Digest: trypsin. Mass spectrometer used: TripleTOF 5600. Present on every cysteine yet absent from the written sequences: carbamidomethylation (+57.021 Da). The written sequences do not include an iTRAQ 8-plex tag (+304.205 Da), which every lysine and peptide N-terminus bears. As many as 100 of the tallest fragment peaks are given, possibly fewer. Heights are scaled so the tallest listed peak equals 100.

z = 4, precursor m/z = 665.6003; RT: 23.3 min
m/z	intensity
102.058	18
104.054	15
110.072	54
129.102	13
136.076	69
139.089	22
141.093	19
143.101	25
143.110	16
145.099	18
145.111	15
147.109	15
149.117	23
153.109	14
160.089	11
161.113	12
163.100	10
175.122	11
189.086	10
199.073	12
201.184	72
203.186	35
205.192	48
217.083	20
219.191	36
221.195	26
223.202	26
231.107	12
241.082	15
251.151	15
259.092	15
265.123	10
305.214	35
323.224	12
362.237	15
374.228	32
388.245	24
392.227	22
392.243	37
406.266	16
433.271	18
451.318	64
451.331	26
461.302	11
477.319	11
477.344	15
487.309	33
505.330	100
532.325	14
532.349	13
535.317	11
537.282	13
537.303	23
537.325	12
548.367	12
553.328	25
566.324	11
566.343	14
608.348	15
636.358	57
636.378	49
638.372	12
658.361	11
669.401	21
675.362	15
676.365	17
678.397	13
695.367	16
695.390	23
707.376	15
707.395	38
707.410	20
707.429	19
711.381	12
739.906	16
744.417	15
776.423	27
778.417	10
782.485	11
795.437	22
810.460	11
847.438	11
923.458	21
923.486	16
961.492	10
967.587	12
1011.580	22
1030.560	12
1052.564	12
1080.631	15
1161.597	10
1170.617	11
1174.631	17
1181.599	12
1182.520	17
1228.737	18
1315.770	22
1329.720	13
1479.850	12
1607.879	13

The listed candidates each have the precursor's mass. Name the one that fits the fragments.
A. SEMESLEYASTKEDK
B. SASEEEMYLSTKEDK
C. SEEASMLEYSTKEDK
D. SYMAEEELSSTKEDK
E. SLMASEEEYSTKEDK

The answer is E. For the b and y ions, the match counts are 6 for A, 6 for B, 8 for C, 6 for D and 11 for E.

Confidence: 99%
Matched peaks: Imm-M 104.05 | Imm-Y 136.08 | tag ion 305.21 | b1 392.24 | y1 451.32 | b2 505.33 | y2 566.34 | b3 636.38 | y3 695.39 | b4 707.41 | b5-H2O 776.42 | y8-H2O²⁺ 795.44 | b6 923.49 | y5 1228.74 | y6 1315.77 | y8 1607.88